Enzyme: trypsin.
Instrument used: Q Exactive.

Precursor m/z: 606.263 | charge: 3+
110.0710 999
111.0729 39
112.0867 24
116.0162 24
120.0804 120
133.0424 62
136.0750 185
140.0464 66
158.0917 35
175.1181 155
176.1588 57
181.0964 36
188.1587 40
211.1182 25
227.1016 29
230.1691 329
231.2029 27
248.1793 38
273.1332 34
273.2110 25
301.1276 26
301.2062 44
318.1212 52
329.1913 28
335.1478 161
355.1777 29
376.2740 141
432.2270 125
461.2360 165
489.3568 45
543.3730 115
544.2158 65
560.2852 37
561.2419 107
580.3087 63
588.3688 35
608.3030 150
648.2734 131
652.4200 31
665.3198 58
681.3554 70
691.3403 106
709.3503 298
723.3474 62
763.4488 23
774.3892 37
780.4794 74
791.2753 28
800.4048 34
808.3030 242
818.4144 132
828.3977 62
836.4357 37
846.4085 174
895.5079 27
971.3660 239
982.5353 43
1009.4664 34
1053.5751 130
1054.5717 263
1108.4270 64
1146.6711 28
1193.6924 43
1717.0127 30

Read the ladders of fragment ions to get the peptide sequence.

In neutral form, the 3+ precursor at m/z 606.263 has a mass of 1815.767 Da.

Take water plus a proton (19.018) as the start and read the y series from the C-terminus:
y1 175.1181: +156.1003 = R
y2 335.1478: +160.0297 = C(+57.02)
y4 561.2419: +226.0941 = a gap (could be E + P, in either order)
y5 648.2734: +87.0315 = S
y6 808.3030: +160.0296 = C(+57.02)
y7 971.3660: +163.0630 = Y
y8 1108.4270: +137.0610 = H
The last y ion falls 708.35 short of MH+, which corresponds to residues left unassigned

b fragments, read from the N-terminus, starting with one proton (1.007):
b1 301.2062: +300.1989 = A with the terminal +229.16
b2 461.2360: +160.0298 = C(+57.02)
b3 608.3030: +147.0670 = F
b4 709.3503: +101.0473 = T
b5 846.4085: +137.0582 = H
b6 1009.4664: +163.0579 = Y

From these steps alone: [+229.1629]-AC[+57.0215]FTHYC[+57.0215]S{226.0941}C[+57.0215]R.

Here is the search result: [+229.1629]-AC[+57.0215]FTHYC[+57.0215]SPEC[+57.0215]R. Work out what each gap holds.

Gap 226.0941 -> PE (226.095)
The whole peptide comes to 1815.769 Da, against 1815.767 measured.

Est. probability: 0.99
Fragment annotation: y(1)+ at 175.12; y(2)+ at 335.15; y(4)+ at 561.24; y(5)+ at 648.27; y(6)+ at 808.30; y(7)+ at 971.37; y(8)+ at 1108.43; b(1)+ at 301.21; b(2)+ at 461.24; b(3)+ at 608.30; b(4)+ at 709.35; b(5)+ at 846.41; b(6)+ at 1009.47; y(1)-NH3+ at 158.09; y(2)-NH3+ at 318.12; y(4)-NH3+ at 544.22; y(6)-NH3+ at 791.28; b(4)-H2O+ at 691.34; b(5)-H2O+ at 828.40; a(1)+ at 273.21; a(3)+ at 580.31; a(4)+ at 681.36; a(5)+ at 818.41; internal-PE at 227.10; internal-HY-CO at 273.13; internal-HY at 301.13; immonium H at 110.07; immonium R-NH3 at 112.09; immonium F at 120.08; immonium C(cam) at 133.04; immonium Y at 136.08; cleaved tag at 230.17; immonium H isotope at 111.07